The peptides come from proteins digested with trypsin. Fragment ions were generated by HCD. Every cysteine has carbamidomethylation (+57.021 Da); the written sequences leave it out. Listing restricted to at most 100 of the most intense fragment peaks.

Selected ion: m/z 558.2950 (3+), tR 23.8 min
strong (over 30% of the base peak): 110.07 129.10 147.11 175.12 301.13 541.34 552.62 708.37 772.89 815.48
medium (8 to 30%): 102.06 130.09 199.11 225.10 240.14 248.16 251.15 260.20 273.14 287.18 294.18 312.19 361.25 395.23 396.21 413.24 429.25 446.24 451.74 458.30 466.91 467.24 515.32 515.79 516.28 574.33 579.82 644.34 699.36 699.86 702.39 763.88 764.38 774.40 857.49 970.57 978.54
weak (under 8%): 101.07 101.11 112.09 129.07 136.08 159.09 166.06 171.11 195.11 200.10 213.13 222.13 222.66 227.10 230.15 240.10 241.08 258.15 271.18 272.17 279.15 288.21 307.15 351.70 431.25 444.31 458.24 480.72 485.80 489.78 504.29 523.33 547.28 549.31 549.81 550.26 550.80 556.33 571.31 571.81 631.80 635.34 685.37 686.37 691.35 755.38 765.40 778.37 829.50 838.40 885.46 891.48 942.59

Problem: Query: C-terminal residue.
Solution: Arginine, i.e. R.

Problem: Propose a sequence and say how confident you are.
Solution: KEQEQKAEEERIR [secure, 99%]

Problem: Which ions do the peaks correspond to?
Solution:
175.12	y1
288.21	y2
444.31	y3
222.66	y3++
287.18	y4++
702.39	y5
351.70	y5++
451.74	y7++
515.79	y8++
579.82	y9++
644.34	y10++
708.37	y11++
772.89	y12++
258.15	b2
271.18	y2-NH3
556.33	y4-NH3
685.37	y5-NH3
885.46	y7-NH3
571.31	y9-NH3++
635.34	y10-H2O++
699.36	y11-H2O++
699.86	y11-NH3++
763.88	y12-H2O++
764.38	y12-NH3++
240.14	b2-H2O
101.11	a1
230.15	a2
552.62	p-NH3+++
101.07	imm. Q
102.06	imm. E
112.09	imm. R-NH3
571.81	y9-NH3++ 13C

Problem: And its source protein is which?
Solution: Spliceosome-associated protein CWC15 homolog (CWC15, Q9P013), residues 147 to 159.

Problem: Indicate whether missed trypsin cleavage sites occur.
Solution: It contains 3, located after K1, K6 and R11.

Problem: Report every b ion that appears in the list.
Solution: b2.

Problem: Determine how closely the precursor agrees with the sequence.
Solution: Error +5.5 ppm vs. calculated m/z 558.2919.